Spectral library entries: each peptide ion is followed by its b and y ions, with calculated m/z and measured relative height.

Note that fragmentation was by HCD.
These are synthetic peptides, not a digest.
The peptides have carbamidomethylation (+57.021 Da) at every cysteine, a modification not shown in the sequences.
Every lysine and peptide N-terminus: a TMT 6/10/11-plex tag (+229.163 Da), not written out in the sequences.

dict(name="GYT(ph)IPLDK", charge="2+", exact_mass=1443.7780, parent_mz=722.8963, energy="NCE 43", ms2={
    287.192: (47, "b1"),
    376.276: (100, "y1"),
    450.255: (29, "b2"),
    491.303: (22, "y2"),
    604.387: (8, "y3"),
    701.440: (86, "y4"),
    814.524: (8, "y5")
})

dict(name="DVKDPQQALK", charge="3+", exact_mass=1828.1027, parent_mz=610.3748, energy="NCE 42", ms2={
    345.197: (21, "b1"),
    376.276: (26, "y1"),
    401.265: (5, "b3 2+"),
    444.266: (6, "b2"),
    458.779: (100, "b4 2+"),
    489.360: (14, "y2"),
    507.305: (1, "b5 2+"),
    560.397: (13, "y3"),
    571.335: (8, "b6 2+"),
    635.364: (6, "b7 2+"),
    670.882: (4, "b8 2+"),
    688.456: (7, "y4"),
    742.964: (2, "y9 2+"),
    816.514: (2, "y5"),
    913.567: (18, "y6"),
    916.550: (6, "b4"),
    1028.594: (1, "y7")
})

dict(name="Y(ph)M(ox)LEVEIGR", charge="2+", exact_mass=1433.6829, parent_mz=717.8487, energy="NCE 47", ms2={
    175.119: (100, "y1"),
    232.140: (45, "y2"),
    345.224: (88, "y3"),
    473.200: (57, "b1"),
    474.267: (20, "y4"),
    573.336: (45, "y5"),
    620.235: (12, "b2"),
    702.378: (14, "y6"),
    733.319: (7, "b3"),
    815.462: (12, "y7"),
    862.362: (9, "b4"),
    961.430: (2, "b5")
})

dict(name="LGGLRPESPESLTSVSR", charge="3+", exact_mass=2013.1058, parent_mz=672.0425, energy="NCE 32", ms2={
    175.119: (62, "y1"),
    262.151: (8, "y2"),
    343.254: (25, "b1"),
    361.219: (5, "y3"),
    363.745: (100, "b5 2+"),
    400.276: (7, "b2"),
    412.271: (3, "b6 2+"),
    448.251: (12, "y4"),
    457.297: (17, "b3"),
    476.793: (69, "b7 2+"),
    488.259: (21, "y9 2+"),
    520.309: (36, "b8 2+"),
    531.775: (6, "y10 2+"),
    549.299: (19, "y5"),
    568.835: (1, "b9 2+"),
    570.381: (21, "b4"),
    633.356: (51, "b10 2+"),
    644.823: (13, "y12 2+"),
    662.383: (57, "y6"),
    676.872: (37, "b11 2+"),
    722.873: (3, "y13 2+"),
    726.482: (4, "b5"),
    733.414: (28, "b12 2+"),
    749.415: (38, "y7"),
    779.415: (2, "y14 2+"),
    783.938: (25, "b13 2+"),
    807.926: (5, "y15 2+"),
    827.454: (37, "b14 2+"),
    836.437: (41, "y16 2+"),
    876.988: (12, "b15 2+"),
    878.458: (10, "y8"),
    920.504: (26, "b16 2+"),
    952.578: (1, "b7"),
    975.511: (43, "y9"),
    1039.610: (1, "b8"),
    1062.543: (29, "y10"),
    1191.585: (3, "y11"),
    1288.638: (31, "y12")
})

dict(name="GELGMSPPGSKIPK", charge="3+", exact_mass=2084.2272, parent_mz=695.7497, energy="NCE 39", ms2={
    287.192: (7, "b1"),
    376.276: (24, "y1"),
    416.234: (28, "b2"),
    472.339: (6, "y4 2+"),
    473.328: (100, "y2"),
    515.855: (3, "y5 2+"),
    529.318: (13, "b3"),
    544.366: (4, "y6 2+"),
    586.340: (23, "b4"),
    592.892: (15, "y7 2+"),
    641.418: (48, "y8 2+"),
    684.934: (10, "y9 2+"),
    717.380: (25, "b5"),
    750.418: (23, "b11 2+"),
    778.965: (8, "y11 2+"),
    804.412: (31, "b6"),
    806.960: (11, "b12 2+"),
    835.507: (4, "y12 2+"),
    1184.777: (5, "y7"),
    1281.829: (3, "y8")
})

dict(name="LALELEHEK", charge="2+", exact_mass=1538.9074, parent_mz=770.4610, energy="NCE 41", ms2={
    343.254: (75, "b1"),
    376.276: (75, "y1"),
    414.291: (77, "b2"),
    505.318: (55, "y2"),
    527.375: (45, "b3"),
    642.377: (78, "y3"),
    656.418: (100, "b4"),
    769.502: (37, "b5"),
    771.420: (30, "y4"),
    884.504: (28, "y5"),
    898.545: (66, "b6"),
    1013.547: (15, "y6"),
    1035.604: (16, "b7"),
    1126.631: (14, "y7"),
    1164.646: (14, "b8"),
    1197.668: (22, "y8")
})

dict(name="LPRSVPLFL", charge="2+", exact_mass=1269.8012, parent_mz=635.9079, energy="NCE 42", ms2={
    132.102: (20, "y1"),
    279.170: (73, "y2"),
    342.224: (51, "b4 2+"),
    343.254: (100, "b1"),
    391.758: (34, "b5 2+"),
    392.254: (14, "y3"),
    440.284: (97, "b6 2+"),
    489.307: (24, "y4"),
    496.826: (67, "b7 2+"),
    570.361: (19, "b8 2+"),
    596.408: (7, "b3"),
    683.440: (14, "b4"),
    782.509: (26, "b5"),
    879.561: (8, "b6"),
    928.561: (62, "y8"),
    992.645: (36, "b7")
})

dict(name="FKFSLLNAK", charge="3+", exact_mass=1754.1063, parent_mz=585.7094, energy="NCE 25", ms2={
    281.182: (3, "y3 2+"),
    337.724: (3, "y4 2+"),
    367.752: (14, "b2 2+"),
    376.276: (23, "y1"),
    377.239: (5, "b1"),
    441.286: (14, "b3 2+"),
    447.313: (23, "y2"),
    484.802: (31, "b4 2+"),
    541.344: (74, "b5 2+"),
    561.356: (75, "y3"),
    597.886: (100, "b6 2+"),
    654.908: (41, "b7 2+"),
    674.440: (35, "y4"),
    689.945: (16, "y8 2+"),
    690.426: (29, "b8 2+"),
    787.524: (11, "y5"),
    874.556: (7, "y6"),
    1021.624: (5, "y7")
})

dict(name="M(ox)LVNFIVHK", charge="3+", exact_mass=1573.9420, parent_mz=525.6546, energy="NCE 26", ms2={
    257.171: (45, "y2 2+"),
    306.705: (28, "y3 2+"),
    363.247: (7, "y4 2+"),
    376.276: (34, "y1"),
    436.781: (3, "y5 2+"),
    490.290: (4, "b2"),
    493.803: (2, "y6 2+"),
    513.335: (100, "y2"),
    589.358: (8, "b3"),
    599.879: (1, "y8 2+"),
    600.344: (9, "b8 2+"),
    612.403: (64, "y3"),
    703.401: (32, "b4"),
    725.487: (7, "y4"),
    850.469: (45, "b5"),
    963.553: (19, "b6"),
    986.598: (1, "y6"),
    1062.622: (13, "b7")
})

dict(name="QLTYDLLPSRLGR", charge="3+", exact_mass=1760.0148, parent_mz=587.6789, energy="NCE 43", ms2={
    175.119: (19, "y1"),
    232.140: (6, "y2"),
    251.166: (1, "y4 2+"),
    294.682: (1, "y5 2+"),
    343.209: (42, "y6 2+"),
    345.224: (9, "y3"),
    358.229: (49, "b1"),
    399.751: (12, "y7 2+"),
    456.293: (58, "y8 2+"),
    471.313: (35, "b2"),
    501.326: (2, "y4"),
    513.806: (4, "y9 2+"),
    572.361: (39, "b3"),
    588.358: (12, "y5"),
    595.338: (2, "y10 2+"),
    645.862: (5, "y11 2+"),
    685.410: (31, "y6"),
    702.404: (6, "y12 2+"),
    735.424: (7, "b4"),
    793.959: (2, "b12 2+"),
    798.494: (3, "y7"),
    850.451: (100, "b5"),
    911.578: (4, "y8"),
    963.535: (13, "b6"),
    1026.605: (1, "y9"),
    1076.619: (2, "b7"),
    1173.672: (1, "b8")
})

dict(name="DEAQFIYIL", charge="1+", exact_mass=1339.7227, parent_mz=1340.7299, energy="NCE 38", ms2={
    345.197: (27, "b1"),
    474.240: (44, "b2"),
    545.277: (44, "b3"),
    673.335: (100, "b4"),
    820.404: (57, "b5"),
    933.488: (17, "b6"),
    1096.551: (5, "b7")
})